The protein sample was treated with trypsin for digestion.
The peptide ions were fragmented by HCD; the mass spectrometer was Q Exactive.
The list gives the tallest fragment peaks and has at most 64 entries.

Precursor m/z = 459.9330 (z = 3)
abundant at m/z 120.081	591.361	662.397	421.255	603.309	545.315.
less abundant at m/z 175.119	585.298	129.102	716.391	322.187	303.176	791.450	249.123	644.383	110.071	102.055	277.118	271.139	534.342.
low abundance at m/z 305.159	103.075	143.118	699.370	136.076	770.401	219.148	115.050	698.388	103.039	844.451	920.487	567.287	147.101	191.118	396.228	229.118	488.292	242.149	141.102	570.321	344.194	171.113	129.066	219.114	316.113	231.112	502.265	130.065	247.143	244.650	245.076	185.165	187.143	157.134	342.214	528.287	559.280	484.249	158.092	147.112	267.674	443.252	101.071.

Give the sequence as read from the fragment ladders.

Taking the precursor at m/z 459.9330 with its charge of 3+, we get a neutral mass of 1376.777 Da.

y ions read from the C-terminal end; the starting point is water plus a proton (19.018):
y1 175.119: +156.101 = R
y2 322.187: +147.068 = F
y3 421.255: +99.068 = V
y4 534.342: +113.087 = L/I
y5 591.361: +57.019 = G
y6 662.397: +71.036 = A
Mass difference, last y ion to MH+: 715.39 = a gap, left open

b ladder from the N-terminus, baseline proton = 1.007:
b? 344.194: +343.187 = a gap, left open
b? 502.265: +158.071 = a gap consistent with A + S, or G + T
b? 603.309: +101.044 = T
b? 716.391: +113.082 = L/I
b? 844.451: +128.060 = a gap consistent with Q, or A + G

Reading, N- to C-terminus: (343.187 Da)(158.071 Da)TLAGLVFR (unresolved stretches are given as masses). I and L are not distinguished.

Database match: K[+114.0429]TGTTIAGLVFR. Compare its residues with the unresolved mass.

343.187 = K[+114.0429]T (calculated 343.186)
158.071 = GT (calculated 158.069)
The whole peptide comes to 1376.778 Da, against 1376.777 measured.

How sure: secure, 99%
Ions assigned: 101.071 (int(AG-CO)), 120.081 (Imm-F), 129.066 (int(AG)), 143.118 (int(GL-CO)), 158.092 (y1-NH3), 171.113 (int(GL)), 175.119 (y1), 219.148 (int(VF-CO)), 242.149 (int(IAG)), 247.143 (int(VF)), 267.674 (y4^2), 305.159 (y2-NH3), 322.187 (y2), 344.194 (b2), 421.255 (y3), 484.249 (b4-H2O), 502.265 (b4), 534.342 (y4), 585.298 (b5-H2O), 591.361 (y5), 603.309 (b5), 662.397 (y6), 698.388 (b6-H2O), 699.370 (b6-NH3), 716.391 (b6), 770.401 (b7-NH3), 844.451 (b8)